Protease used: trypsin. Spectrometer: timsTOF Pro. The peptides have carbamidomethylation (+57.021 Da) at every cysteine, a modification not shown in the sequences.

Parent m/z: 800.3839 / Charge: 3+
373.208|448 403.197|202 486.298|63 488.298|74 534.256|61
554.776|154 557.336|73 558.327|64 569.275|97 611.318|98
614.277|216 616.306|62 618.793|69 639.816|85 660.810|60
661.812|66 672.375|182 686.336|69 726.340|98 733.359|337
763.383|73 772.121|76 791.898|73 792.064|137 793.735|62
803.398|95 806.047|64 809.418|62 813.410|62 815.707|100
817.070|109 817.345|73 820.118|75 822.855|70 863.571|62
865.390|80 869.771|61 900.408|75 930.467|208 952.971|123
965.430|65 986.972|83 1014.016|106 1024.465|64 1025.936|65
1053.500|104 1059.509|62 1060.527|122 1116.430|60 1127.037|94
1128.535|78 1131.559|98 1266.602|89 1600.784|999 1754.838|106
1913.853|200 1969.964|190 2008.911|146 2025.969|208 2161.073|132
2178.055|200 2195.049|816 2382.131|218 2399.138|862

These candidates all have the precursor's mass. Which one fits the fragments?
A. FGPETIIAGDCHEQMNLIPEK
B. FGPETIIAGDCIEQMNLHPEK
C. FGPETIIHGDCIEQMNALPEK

The answer is FGPETIIHGDCIEQMNALPEK, option C.

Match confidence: 0.99
Matched peaks: 373.208 y3 +PEK, 486.298 y4 +L, 557.336 y5 +A, 930.467 y8 +QMN, 1059.509 y9 +E, 1754.838 y15, 2195.049 y19, 534.256 b10++, 614.277 b11++ +C, 1913.853 b17, 1127.037 b20++ +LPE, 2178.055 y19-NH3, 661.812 b12-H2O++, 726.340 b13-H2O++, 2008.911 b18-H2O, 1053.500 b19-H2O++, 2399.138 p